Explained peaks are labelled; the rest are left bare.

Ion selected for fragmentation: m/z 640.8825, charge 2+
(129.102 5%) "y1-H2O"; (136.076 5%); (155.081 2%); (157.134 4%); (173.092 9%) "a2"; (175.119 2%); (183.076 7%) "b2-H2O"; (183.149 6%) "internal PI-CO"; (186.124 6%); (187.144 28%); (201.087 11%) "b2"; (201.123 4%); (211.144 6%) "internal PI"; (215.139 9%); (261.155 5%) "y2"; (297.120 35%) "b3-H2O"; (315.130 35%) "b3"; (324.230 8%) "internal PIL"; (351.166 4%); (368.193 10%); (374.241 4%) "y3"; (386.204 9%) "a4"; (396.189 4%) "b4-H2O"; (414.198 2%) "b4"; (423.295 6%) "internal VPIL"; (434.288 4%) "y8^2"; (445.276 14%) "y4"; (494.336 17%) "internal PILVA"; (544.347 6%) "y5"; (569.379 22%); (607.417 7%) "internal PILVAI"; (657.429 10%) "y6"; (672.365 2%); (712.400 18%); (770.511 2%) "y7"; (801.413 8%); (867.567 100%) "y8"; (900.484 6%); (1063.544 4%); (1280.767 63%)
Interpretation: EANVPILVAINK
Estimated confidence: high, 99%
Error: +0.4 ppm
Bond coverage: 9 of 11
Neutral mass: 1279.750 Da
Residues the ladder does not order: E1-A2, N11-K12

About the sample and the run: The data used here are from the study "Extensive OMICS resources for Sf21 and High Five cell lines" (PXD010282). Species in the dataset: Spodoptera frugiperda and Trichoplusia ni. Sample conditions: strain: High Five; material: cells; extract: tryptic peptides, high pH reversed-phase prefractionated; method: MaxQuant Andromeda peak list, HCD FTMS. Protease: trypsin. Note that fragments of known charge are reported as if singly charged.